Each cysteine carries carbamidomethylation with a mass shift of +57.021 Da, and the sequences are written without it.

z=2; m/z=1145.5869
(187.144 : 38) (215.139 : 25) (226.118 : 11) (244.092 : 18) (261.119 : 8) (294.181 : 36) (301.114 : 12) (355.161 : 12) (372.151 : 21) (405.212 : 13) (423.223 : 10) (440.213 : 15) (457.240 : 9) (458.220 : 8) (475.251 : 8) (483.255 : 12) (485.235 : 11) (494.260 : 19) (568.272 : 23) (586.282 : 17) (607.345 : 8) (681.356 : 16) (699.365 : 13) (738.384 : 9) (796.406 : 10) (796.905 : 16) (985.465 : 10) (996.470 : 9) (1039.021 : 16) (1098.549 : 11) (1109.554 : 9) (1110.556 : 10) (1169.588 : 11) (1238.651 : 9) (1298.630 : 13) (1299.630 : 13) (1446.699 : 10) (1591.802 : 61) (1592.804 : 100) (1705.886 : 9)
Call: TIAGDQLPQEKLEEMLAEFK
Confidence: 99%
Competing matches: none found
Modified residues: none
Mass error: +1.3 ppm
Explained intensity: 76%
Cleavages seen: 11 of 19
Source protein: 8-amino-7-oxononanoate synthase (COPRO5265_1289, B5Y9Z4)
Protein's organism: Coprothermobacter proteolyticus
Neutral mass: 2289.159 Da
Fragment annotation: 187.144 (a2) | 215.139 (b2) | 226.118 (internal-PQ) | 244.092 (internal-DQ) | 294.181 (y2) | 301.114 (internal-GDQ) | 355.161 (internal-PQE) | 372.151 (internal-AGDQ) | 405.212 (y3-H2O) | 423.223 (y3) | 440.213 (b5-H2O) | 458.220 (b5) | 483.255 (internal-PQEK) | 494.260 (y4) | 568.272 (b6-H2O) | 586.282 (b6) | 607.345 (y5) | 681.356 (b7-H2O) | 699.365 (b7) | 738.384 (y6) | 996.470 (y8) | 1109.554 (y9) | 1110.556 (y9 M+1) | 1591.802 (y13) | 1592.804 (y13 M+1)

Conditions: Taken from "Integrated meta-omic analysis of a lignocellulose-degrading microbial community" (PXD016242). Conditions of this sample: organism: SEM1b microbial consortium (Ruminiclostridium thermocellum, Coprothermobacter proteolyticus, Methanothermobacter thermautotrophicus and others); material: cells from culture; medium: spruce cellulose medium; time: 13 h. The protease used was trypsin. Spectra from Q Exactive, fragmentation method HCD.